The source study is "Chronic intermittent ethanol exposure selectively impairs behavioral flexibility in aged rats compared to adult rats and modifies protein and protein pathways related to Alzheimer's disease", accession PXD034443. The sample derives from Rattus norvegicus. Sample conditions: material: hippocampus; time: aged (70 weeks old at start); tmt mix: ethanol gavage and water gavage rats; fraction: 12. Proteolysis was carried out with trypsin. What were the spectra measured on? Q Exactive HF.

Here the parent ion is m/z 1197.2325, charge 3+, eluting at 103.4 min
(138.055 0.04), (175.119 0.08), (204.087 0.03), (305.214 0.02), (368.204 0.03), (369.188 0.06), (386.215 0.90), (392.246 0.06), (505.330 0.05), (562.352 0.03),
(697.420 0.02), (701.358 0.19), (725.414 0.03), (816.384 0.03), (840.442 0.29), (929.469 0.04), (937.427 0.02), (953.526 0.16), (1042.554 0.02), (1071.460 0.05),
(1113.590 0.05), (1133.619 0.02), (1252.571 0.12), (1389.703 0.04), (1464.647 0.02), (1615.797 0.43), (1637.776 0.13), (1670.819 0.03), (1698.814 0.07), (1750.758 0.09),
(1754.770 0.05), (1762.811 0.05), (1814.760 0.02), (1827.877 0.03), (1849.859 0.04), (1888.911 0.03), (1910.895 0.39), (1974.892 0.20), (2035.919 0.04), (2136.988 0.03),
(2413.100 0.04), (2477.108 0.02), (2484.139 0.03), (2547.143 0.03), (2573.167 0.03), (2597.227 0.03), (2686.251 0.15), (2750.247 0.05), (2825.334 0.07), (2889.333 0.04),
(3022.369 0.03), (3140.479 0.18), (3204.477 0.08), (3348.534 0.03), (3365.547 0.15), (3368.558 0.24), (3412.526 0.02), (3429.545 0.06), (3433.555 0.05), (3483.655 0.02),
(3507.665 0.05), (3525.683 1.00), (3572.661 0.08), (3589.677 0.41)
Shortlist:
1. [+304.2071]-SLGYDLPM[+15.9949]VEEGEPDPEFEAILDTVDPNR with a sodium ion in place of a proton (+21.982 Da) (unlocalised): 85%
Neutral mass: 3588.676 Da
Peak assignments: y1 = 175.119, whole tag = 305.214, y3-18 = 368.204, y3-17 = 369.188, y3 = 386.215, b1 = 392.246, b2 = 505.330, b3 = 562.352, a4 = 697.420, y6 = 701.358, b4 = 725.414, y7 = 816.384, b5 = 840.442, y8 = 929.469, b6 = 953.526, y9 = 1042.554, y10 = 1113.590, b8-64 = 1133.619, y12 = 1389.703, y14 = 1615.797, b13-64 = 1698.814, b13 = 1762.811, y16 = 1827.877, b15-64 = 1910.895, b15 = 1974.892, b17-64 = 2136.988, b19-64 = 2413.100, b19 = 2477.108, b20-64 = 2484.139, y23-64 = 2573.167, b21-64 = 2597.227, y24-64 = 2686.251, y24 = 2750.247, b23-64 = 2825.334, b23 = 2889.333, b26-64 = 3140.479, b26 = 3204.477, parent = 3589.677